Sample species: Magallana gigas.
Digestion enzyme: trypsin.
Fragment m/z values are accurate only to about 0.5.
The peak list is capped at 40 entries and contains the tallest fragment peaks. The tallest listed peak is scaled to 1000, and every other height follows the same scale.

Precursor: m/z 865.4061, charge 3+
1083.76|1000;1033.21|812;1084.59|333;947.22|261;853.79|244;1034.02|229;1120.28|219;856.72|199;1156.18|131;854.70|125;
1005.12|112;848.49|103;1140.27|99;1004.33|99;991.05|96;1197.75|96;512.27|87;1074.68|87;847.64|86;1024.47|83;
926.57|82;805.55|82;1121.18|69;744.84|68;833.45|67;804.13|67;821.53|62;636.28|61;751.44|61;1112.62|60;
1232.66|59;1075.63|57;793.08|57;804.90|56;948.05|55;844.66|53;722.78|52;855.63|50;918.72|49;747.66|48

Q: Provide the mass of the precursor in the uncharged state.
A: Taking the proton mass 1.00728 off the m/z and then multiplying by 3 gives 2593.196 Da.

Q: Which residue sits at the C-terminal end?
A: R (arginine).

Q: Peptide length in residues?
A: 23 residues long.

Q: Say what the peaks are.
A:
833.45: y7
918.72: y15++
947.22: y16++ +G
1004.33: y17++ +D
1033.21: y18++ +G
1083.76: y19++ +T
722.78: y19+++
1140.27: y20++ +I
1197.75: y21++ +D
1074.68: y19-H2O++
512.27: b5-H2O
1024.47: y18-NH3++ or y18-H2O++

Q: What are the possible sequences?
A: EADITGDGQVNYDHFVNILC[Carbamidomethyl]SAR
Confidence in the match: very strong
Other contenders: none found

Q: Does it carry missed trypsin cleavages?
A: Count: 0.

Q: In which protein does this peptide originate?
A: Sulfhydryl light chain (A0A8W8I9X7), residues 124 to 146; it is shared, with other genes numbering 5.